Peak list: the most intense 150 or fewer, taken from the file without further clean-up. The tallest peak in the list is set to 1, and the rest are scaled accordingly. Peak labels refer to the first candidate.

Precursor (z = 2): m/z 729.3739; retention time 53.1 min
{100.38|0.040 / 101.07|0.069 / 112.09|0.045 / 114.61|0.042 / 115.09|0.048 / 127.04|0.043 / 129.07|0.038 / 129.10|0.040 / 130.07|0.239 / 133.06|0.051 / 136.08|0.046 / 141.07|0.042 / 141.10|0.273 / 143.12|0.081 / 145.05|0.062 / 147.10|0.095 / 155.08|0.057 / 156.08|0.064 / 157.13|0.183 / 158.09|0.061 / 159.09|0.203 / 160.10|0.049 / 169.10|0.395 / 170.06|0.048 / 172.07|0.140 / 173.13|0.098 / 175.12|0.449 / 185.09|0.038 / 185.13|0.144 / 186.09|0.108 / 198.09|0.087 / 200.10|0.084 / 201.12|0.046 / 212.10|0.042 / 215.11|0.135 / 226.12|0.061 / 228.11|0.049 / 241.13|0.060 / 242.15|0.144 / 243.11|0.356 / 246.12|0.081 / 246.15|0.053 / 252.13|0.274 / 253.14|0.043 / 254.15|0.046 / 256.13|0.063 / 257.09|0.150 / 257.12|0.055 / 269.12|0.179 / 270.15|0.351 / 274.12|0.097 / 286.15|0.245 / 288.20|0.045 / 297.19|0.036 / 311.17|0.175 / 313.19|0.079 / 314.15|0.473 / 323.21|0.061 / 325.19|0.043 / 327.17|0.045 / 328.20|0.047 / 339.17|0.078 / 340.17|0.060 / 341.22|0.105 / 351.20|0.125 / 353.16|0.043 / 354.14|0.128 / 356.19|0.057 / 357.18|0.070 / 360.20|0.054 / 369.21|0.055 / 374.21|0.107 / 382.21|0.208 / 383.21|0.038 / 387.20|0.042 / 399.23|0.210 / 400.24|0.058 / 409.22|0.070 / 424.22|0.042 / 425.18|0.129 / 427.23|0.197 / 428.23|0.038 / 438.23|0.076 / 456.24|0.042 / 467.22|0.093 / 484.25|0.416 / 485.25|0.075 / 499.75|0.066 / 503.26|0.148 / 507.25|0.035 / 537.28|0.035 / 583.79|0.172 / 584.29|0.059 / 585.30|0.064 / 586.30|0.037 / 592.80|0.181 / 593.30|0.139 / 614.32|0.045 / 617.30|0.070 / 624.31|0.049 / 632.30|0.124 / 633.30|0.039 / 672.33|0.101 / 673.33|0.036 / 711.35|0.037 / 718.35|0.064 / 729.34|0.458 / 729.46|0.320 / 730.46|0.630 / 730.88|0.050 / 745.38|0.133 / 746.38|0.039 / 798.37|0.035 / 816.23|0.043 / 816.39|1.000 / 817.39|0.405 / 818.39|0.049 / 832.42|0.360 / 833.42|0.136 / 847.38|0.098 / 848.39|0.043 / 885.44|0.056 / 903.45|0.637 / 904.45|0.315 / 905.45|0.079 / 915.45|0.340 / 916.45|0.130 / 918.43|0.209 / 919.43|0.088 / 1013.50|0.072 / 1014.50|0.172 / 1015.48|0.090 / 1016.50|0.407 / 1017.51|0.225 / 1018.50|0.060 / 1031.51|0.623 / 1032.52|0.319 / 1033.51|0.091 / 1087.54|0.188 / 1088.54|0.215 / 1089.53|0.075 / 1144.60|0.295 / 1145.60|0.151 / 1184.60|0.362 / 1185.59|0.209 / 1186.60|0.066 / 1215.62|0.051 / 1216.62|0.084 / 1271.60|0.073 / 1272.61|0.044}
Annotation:
- imm. Q, 101.07
- imm. R-NH3, 112.09
- y1-NH3, 158.09
- b3, 172.07
- y1, 175.12
- internal GGA, 186.09
- internal GAA, 200.10
- a4, 215.11
- b4, 243.11
- y2, 246.15
- internal GGAA, 257.12
- a5, 286.15
- internal ALQ, 313.19
- b5, 314.15
- y3, 374.21
- a6, 399.23
- a6 isotope, 400.24
- b6-H2O, 409.22
- b6, 427.23
- b6 isotope, 428.23
- y4, 503.26
- b7-H2O, 537.28
- y5, 632.30
- y5 isotope, 633.30
- y6, 745.38
- y6 isotope, 746.38
- y7, 832.42
- y7 isotope, 833.42
- y8-H2O, 885.44
- y8, 903.45
- y8 isotope, 904.45
- y8 2nd isotope, 905.45
- y9-H2O, 1013.50
- y9, 1031.51
- y9 isotope, 1032.52
- y9 2nd isotope, 1033.51
- y10, 1144.60
- y10 isotope, 1145.60
- y11, 1215.62
Peptide matches:
* GGGAALQASLEEQAR 99%
Modified residues: none
Formula: C59H100N20O23
Calculated mass: 1456.7270 Da
Cleavages seen: 12 of 14
Taxon: Chlamydomonas reinhardtii
Stretches of unproven order: none
Likely interfering peptide: WSPATVSGSTPPDR (2+, m/z 729.36): b2 274.12, y3 387.20, y4 484.25, y5 585.30, y6 672.33, y8 816.39, y9 915.45, y10 1016.50, y11 1087.54, y12 1184.60

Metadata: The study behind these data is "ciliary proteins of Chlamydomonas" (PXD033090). Sample organism: Chlamydomonas reinhardtii. Experimental condition: strain: 21gr (CC-1690, mt+); genotype: wild type; material: cilia. The digest was prepared with trypsin. Run on Q Exactive HF, fragmented with HCD.